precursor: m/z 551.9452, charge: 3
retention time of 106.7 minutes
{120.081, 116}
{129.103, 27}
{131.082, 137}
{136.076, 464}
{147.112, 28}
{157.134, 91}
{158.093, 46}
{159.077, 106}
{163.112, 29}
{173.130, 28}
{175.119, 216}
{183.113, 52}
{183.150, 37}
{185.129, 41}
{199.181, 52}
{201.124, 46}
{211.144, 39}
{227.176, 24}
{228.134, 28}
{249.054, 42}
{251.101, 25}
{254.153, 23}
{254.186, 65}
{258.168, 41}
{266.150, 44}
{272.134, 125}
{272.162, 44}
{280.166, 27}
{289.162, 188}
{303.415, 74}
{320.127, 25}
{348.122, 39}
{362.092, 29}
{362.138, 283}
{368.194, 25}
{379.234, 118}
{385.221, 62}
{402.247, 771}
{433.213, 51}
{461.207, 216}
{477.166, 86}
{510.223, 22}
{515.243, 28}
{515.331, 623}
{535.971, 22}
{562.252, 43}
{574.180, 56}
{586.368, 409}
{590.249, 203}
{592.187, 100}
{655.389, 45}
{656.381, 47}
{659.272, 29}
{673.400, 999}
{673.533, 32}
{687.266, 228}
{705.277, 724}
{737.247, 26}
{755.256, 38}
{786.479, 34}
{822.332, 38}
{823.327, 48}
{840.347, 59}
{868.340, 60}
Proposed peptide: LPC(+47.98)VEDYLSAILNR (highly likely, 90%)
Modified residues: trioxidation on C3 | Chemical formula: C71H116N18O25S | Mass error: +3.5 ppm | Intensity explained: 86% | From protein: Albumin (Alb, P07724) | Protein's organism: Mus musculus | Precursor neutral mass: 1652.814 Da
Identified fragments:
131.082,int. SA-CO
136.076,immonium Y
157.134,int. AI-CO
158.093,y1-NH3
159.077,int. SA
173.130,int. LS-CO
175.119,y1
183.113,int. LS-H2O
183.150,a2
185.129,int. AI
199.181,int. IL-CO
201.124,int. LS
211.144,b2
227.176,int. IL
228.134,int. LN
249.054,int. PC(+47.98)
258.168,y4^2
272.134,y2-NH3
272.162,int. LSA
289.162,y2
348.122,int. PC(+47.98)V
362.138,b3
385.221,y3-NH3
402.247,y3
433.213,a4
461.207,b4
477.166,int. PC(+47.98)VE
515.331,y4
562.252,a5
586.368,y5
590.249,b5
655.389,y6-H2O
673.400,y6
687.266,b6-H2O
705.277,b6
755.256,int. PC(+47.98)VEDY
786.479,y7
840.347,a7
868.340,b7

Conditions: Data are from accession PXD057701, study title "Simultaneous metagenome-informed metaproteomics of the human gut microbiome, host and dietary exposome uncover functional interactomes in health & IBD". Species listed for the study: Homo sapiens and Mus musculus. Digestion enzyme: trypsin. The peptide ions were fragmented by HCD.